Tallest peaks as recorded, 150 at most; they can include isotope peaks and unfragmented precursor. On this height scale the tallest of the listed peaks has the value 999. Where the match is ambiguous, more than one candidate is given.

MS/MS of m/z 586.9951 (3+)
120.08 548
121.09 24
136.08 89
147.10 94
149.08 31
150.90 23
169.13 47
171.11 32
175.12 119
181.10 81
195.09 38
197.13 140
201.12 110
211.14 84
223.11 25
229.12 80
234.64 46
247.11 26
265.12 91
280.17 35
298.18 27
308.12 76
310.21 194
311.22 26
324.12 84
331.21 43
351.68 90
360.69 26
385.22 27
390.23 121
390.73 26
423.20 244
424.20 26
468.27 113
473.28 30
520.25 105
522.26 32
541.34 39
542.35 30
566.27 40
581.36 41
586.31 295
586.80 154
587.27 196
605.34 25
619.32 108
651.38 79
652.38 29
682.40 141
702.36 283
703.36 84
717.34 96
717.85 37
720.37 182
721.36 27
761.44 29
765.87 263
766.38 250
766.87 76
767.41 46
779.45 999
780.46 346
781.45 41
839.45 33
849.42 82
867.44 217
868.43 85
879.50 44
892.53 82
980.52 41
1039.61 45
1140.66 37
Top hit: HGIDPVTFLPTIHGVR - very high
Modifications: none
Molecular formula: C81H127N23O21
From protein: Hydrolase, haloacid dehalogenase-like family (BruAb1_0873, Q57DP5)
Position in protein: 40-55
Taxon: Brucella abortus
Observed mass: 1757.963 Da
Residues whose order the peaks leave open: H1-G2, I3-D4, G14-V15
Annotated peaks:
779.45  y7
120.08  Imm-F
780.46  y7+i
702.36  b7-H2O
423.20  b4
867.44  b8
720.37  b7
682.40  y6
197.13  internal PV
390.23  y7^2
175.12  y1
468.27  y4
201.12  internal VT
619.32  b6
520.25  b5
351.68  b7-H2O^2
868.43  b8+i
703.36  b7-H2O+i
211.14  internal LP
849.42  b8-H2O
892.53  y8
229.12  internal ID
169.13  internal PV-CO
234.64  y4^2
1039.61  y9
331.21  y3
980.52  b9
581.36  y5
195.09  b2
1140.66  y10
280.17  internal PVT-H2O
171.11  internal GI
761.44  y7-H2O
298.18  internal PVT
424.20  b4+i
360.69  b7^2
390.73  y7^2+i
605.34  internal PTIHGV
121.09  Imm-F+i

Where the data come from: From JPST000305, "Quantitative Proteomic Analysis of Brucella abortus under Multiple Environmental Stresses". The sample was sourced from Brucella abortus. The sample: strain: 104-M; material: cells. Protein digestion was performed with trypsin. Instrument | Q Exactive.